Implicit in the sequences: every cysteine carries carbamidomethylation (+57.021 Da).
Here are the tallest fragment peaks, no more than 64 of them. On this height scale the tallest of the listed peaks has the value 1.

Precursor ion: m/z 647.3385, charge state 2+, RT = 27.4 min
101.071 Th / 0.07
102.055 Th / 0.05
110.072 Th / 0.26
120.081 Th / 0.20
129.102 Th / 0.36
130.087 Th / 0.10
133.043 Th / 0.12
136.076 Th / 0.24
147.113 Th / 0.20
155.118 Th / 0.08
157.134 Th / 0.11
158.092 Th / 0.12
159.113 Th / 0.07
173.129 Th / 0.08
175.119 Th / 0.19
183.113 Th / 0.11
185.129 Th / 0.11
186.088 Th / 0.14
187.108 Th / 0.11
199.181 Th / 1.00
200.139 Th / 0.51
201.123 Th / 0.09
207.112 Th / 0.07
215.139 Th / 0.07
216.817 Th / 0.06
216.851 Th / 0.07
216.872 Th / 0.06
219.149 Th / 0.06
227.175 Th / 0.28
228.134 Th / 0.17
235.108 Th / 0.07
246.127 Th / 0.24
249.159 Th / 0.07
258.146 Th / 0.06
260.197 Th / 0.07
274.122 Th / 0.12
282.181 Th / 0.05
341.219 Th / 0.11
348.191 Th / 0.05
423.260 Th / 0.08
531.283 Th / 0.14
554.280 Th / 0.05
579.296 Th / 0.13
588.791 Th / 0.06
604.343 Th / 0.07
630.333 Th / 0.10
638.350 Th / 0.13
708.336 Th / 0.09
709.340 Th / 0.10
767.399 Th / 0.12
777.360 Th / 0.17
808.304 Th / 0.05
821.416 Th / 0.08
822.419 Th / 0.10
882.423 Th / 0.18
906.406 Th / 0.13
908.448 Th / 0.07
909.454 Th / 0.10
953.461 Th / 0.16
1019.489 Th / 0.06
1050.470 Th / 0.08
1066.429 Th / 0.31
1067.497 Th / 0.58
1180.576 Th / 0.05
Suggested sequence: IINADESQYIK
Conf.: 99%
Modifications: none
Chemical formula: C57H92N14O20
Theoretical neutral mass: 1292.6612 Da
Precursor error: +0.9 ppm
Cleavages seen: 9 of 10
Measured neutral mass: 1292.662 Da
Identified fragments: y1 at 147.113; y2 at 260.197; y3 at 423.260; y5 at 638.350; y6 at 767.399; y7 at 882.423; y8 at 953.461; y9 at 1067.497; y10 at 1180.576; b2 at 227.175; b3 at 341.219; y1-H2O at 129.102; y1-NH3 at 130.087; y9-NH3 at 1050.470; a2 at 199.181; Imm-Q at 101.071; Imm-E at 102.055; Imm-Y at 136.076

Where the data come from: Sample organism: Giardia duodenalis assemblage B. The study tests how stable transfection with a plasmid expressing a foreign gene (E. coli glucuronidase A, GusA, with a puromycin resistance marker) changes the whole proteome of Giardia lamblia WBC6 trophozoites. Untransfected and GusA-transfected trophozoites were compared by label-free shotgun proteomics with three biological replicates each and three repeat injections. Experimental condition: strain: WBC6; material: trophozoites; genotype: wild type (untransfected); medium: modified TYI-S-33. Digestion of the proteins employed trypsin. Peptides were fragmented with HCD and the spectra were recorded on Q Exactive HF.